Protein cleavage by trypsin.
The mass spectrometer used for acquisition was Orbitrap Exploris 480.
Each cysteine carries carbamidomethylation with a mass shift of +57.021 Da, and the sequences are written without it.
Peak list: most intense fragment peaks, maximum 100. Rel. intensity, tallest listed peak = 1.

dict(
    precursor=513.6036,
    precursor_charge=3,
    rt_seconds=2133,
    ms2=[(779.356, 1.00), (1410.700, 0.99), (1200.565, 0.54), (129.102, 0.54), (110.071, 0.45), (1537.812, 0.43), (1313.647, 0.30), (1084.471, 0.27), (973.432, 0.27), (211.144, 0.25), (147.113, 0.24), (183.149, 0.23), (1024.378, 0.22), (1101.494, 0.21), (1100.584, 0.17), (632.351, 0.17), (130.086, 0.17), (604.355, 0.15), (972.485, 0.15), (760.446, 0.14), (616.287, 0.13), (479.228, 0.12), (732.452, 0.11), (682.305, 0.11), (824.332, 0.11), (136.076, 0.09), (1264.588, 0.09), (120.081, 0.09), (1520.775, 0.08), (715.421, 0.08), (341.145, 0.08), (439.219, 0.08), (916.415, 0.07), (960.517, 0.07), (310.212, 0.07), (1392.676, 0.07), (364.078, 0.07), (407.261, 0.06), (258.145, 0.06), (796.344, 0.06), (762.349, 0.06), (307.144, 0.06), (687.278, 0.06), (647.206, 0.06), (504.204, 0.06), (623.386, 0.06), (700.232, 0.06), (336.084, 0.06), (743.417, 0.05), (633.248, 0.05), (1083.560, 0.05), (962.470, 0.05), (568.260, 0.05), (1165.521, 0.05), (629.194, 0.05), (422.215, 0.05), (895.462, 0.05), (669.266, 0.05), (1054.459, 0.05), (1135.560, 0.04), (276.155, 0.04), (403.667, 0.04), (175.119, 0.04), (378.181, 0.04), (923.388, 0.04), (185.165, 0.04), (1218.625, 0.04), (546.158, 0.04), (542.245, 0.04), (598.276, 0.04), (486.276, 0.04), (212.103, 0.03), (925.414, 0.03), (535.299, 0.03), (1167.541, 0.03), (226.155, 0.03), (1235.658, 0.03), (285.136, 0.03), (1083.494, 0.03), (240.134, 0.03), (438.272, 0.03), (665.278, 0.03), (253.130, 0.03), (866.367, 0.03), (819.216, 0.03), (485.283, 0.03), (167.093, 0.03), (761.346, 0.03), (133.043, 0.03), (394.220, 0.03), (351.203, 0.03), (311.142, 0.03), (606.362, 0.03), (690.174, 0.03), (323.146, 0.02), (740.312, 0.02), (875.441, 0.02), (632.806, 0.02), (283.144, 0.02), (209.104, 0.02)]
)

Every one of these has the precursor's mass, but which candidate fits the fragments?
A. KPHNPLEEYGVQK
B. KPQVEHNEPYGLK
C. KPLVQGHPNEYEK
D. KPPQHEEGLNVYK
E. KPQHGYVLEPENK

C, namely KPLVQGHPNEYEK. Count the b and y ions that match: 5 for A, 6 for B, 17 for C, 5 for D and 6 for E.

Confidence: 0.99
Fragment ions:
m/z 110.071: immonium H
m/z 129.102: y1-H2O
m/z 130.086: y1-NH3
m/z 136.076: immonium Y
m/z 147.113: y1
m/z 211.144: b4-NH3²⁺
m/z 212.103: int. PN
m/z 226.155: b2
m/z 258.145: y2-H2O
m/z 276.155: y2
m/z 310.212: int. PLV
m/z 323.146: int. QGH
m/z 341.145: int. PNE
m/z 422.215: int. VQGH
m/z 438.272: int. PLVQ
m/z 439.219: y3
m/z 486.276: b9²⁺
m/z 542.245: y9-H2O²⁺
m/z 568.260: y4
m/z 606.362: b6-NH3
m/z 623.386: b6
m/z 632.351: int. PLVQGH
m/z 633.248: int. PNEYE
m/z 665.278: y5-NH3
m/z 682.305: y5
m/z 732.452: a7
m/z 743.417: b7-NH3
m/z 760.446: b7
m/z 761.346: y6-H2O
m/z 779.356: y6
m/z 916.415: y7
m/z 973.432: y8
m/z 1083.494: y9-H2O
m/z 1083.560: b10-NH3
m/z 1084.471: y9-NH3
m/z 1100.584: b10
m/z 1101.494: y9
m/z 1200.565: y10
m/z 1313.647: y11
m/z 1410.700: y12